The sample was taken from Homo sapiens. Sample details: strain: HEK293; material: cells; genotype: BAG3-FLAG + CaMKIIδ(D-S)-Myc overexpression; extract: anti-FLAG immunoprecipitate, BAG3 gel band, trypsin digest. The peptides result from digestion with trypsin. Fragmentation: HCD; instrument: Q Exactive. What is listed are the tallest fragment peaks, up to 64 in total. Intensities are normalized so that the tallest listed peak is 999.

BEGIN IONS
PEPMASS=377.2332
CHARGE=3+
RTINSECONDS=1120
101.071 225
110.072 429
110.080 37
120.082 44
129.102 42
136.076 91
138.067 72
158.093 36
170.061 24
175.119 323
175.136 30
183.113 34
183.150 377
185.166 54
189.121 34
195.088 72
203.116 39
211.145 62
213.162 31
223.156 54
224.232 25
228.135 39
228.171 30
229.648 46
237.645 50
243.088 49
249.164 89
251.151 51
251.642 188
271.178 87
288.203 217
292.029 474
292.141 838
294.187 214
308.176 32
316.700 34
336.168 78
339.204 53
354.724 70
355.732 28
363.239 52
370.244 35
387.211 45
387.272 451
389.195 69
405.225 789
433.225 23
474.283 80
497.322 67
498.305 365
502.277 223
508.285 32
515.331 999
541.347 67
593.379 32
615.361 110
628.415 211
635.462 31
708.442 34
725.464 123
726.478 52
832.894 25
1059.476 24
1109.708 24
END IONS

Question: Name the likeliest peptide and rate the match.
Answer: PGHIPIQVIR (confidence 99%)

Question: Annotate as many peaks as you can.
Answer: [(175.12, "y1 +R"), (288.20, "y2 +I"), (387.27, "y3 +V"), (515.33, "y4 +Q"), (628.42, "y5 +I"), (725.46, "y6 +P"), (363.24, "y6 2+"), (292.14, "b3 +PGH"), (405.23, "b4 +I"), (203.12, "b4 2+"), (502.28, "b5 +P"), (251.64, "b5 2+"), (615.36, "b6 +I"), (158.09, "y1-NH3"), (271.18, "y2-NH3"), (370.24, "y3-NH3"), (497.32, "y4-H2O"), (498.31, "y4-NH3"), (708.44, "y6-NH3"), (354.72, "y6-NH3 2+"), (387.21, "b4-H2O"), (474.28, "a5"), (183.15, "internal-IP-CO"), (185.17, "internal-VI-CO"), (195.09, "internal-GH"), (211.15, "internal-IP"), (213.16, "internal-VI"), (223.16, "internal-HI-CO"), (228.14, "internal-QV"), (251.15, "internal-HI"), (339.20, "internal-PIQ"), (101.07, "imm Q"), (110.07, "imm H")]